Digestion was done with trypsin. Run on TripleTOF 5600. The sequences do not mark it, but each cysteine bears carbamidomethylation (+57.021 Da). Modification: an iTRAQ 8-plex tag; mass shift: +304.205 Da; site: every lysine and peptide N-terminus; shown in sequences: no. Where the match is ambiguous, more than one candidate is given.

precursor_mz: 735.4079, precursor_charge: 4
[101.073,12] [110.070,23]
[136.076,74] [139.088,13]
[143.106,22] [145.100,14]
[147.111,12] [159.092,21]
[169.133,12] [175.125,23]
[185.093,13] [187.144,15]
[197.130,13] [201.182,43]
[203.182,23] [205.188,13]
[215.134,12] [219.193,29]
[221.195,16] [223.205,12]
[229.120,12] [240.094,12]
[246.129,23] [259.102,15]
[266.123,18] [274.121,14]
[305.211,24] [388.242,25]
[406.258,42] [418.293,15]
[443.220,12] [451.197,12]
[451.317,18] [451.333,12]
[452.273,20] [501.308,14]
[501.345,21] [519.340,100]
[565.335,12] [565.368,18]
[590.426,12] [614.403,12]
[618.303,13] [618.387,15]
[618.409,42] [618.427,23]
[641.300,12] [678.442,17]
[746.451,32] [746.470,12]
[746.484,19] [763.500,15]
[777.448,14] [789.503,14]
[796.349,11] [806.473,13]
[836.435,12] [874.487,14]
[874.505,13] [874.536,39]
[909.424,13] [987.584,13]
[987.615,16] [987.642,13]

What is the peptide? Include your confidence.
TLVQQLYTTLCIEQHQLNK
Assignment confidence: very high, 99%

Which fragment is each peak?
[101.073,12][none] [110.070,23][imm H]
[136.076,74][imm Y] [139.088,13][none]
[143.106,22][none] [145.100,14][none]
[147.111,12][none] [159.092,21][none]
[169.133,12][none] [175.125,23][none]
[185.093,13][none] [187.144,15][none]
[197.130,13][none] [201.182,43][none]
[203.182,23][none] [205.188,13][none]
[215.134,12][none] [219.193,29][none]
[221.195,16][none] [223.205,12][none]
[229.120,12][none] [240.094,12][none]
[246.129,23][none] [259.102,15][none]
[266.123,18][none] [274.121,14][none]
[305.211,24][tag ion] [388.242,25][none]
[406.258,42][b1] [418.293,15][none]
[443.220,12][none] [451.197,12][none]
[451.317,18][y1] [451.333,12][none]
[452.273,20][none] [501.308,14][none]
[501.345,21][none] [519.340,100][b2]
[565.335,12][none] [565.368,18][y2]
[590.426,12][a3] [614.403,12][none]
[618.303,13][none] [618.387,15][none]
[618.409,42][b3] [618.427,23][none]
[641.300,12][none] [678.442,17][y3]
[746.451,32][none] [746.470,12][b4]
[746.484,19][none] [763.500,15][none]
[777.448,14][none] [789.503,14][none]
[796.349,11][none] [806.473,13][none]
[836.435,12][none] [874.487,14][none]
[874.505,13][none] [874.536,39][b5]
[909.424,13][none] [987.584,13][none]
[987.615,16][b6] [987.642,13][none]

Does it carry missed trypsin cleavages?
Zero.

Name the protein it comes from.
Calcium uniporter protein (MCU, A0ABI7YJ58), residues 180 to 198.

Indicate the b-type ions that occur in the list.
b1, b2, b3, b4, b5 and b6.